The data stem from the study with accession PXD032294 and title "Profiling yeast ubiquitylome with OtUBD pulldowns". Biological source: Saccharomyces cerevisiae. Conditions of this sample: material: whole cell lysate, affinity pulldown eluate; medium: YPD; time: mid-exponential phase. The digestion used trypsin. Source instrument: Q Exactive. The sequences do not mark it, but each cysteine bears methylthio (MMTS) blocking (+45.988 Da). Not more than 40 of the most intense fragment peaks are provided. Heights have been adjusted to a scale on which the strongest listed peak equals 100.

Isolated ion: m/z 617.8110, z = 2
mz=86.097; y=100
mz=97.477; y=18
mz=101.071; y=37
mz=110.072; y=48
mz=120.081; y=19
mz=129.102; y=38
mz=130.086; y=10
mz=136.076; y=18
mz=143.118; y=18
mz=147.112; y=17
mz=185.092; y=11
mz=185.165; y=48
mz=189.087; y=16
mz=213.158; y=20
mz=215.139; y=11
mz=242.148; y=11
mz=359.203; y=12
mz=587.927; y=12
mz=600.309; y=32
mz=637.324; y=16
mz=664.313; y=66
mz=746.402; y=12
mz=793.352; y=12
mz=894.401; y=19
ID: VLQTEPWM(+15.99)SK [99%]
Formula: C55H87N13O17S; Monoisotopic mass: 1233.6064 Da; Error: +0.9 ppm; Explained intensity: 66%; Backbone bonds with an ion: 5 of 9; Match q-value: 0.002; Species: Saccharomyces cerevisiae; Precursor neutral mass: 1233.607 Da
Matched peaks:
m/z 86.097: L/I immonium
m/z 664.313: y(5)+
m/z 185.165: a(2)+
m/z 129.102: y(1)-H2O+
m/z 101.071: Q immonium
m/z 600.309: y(5)-CH4SO+
m/z 213.158: b(2)+
m/z 894.401: y(7)+
m/z 147.112: y(1)+
m/z 793.352: y(6)+
m/z 242.148: internal LQ
m/z 130.086: y(1)-NH3+